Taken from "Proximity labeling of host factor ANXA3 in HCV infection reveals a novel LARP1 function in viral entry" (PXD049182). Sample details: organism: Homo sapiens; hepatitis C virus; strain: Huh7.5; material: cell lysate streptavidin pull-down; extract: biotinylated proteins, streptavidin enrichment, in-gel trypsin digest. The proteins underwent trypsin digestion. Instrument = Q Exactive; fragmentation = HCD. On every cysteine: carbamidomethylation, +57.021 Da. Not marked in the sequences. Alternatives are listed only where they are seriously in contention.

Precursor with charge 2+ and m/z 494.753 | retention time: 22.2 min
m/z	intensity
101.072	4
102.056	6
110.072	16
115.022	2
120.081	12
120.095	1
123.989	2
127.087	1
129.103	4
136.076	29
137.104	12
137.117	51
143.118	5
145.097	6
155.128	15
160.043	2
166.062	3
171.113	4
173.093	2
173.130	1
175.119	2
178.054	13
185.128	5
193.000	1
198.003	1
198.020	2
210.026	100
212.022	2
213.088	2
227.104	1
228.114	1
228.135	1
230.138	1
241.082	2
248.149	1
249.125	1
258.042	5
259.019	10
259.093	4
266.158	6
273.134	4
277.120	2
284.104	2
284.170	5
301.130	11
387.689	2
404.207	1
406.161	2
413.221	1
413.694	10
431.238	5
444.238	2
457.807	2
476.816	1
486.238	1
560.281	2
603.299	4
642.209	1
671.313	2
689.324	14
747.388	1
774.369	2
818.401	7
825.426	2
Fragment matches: 102.056 = E immonium | 120.081 = F immonium | 136.076 = Y immonium | 137.117 = y1-H2O | 155.128 = y1 | 266.158 = y2-H2O | 284.170 = y2 | 406.161 = internal-EEF | 413.221 = y6²⁺ | 431.238 = y3 | 486.238 = prec-NH3²⁺ | 560.281 = y4 | 671.313 = y5-H2O | 689.324 = y5 | 825.426 = y6
Proposed peptide: YK[+8.0142]EEFEK[+8.0142] - 0.95
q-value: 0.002; Neutral mass: 987.491 Da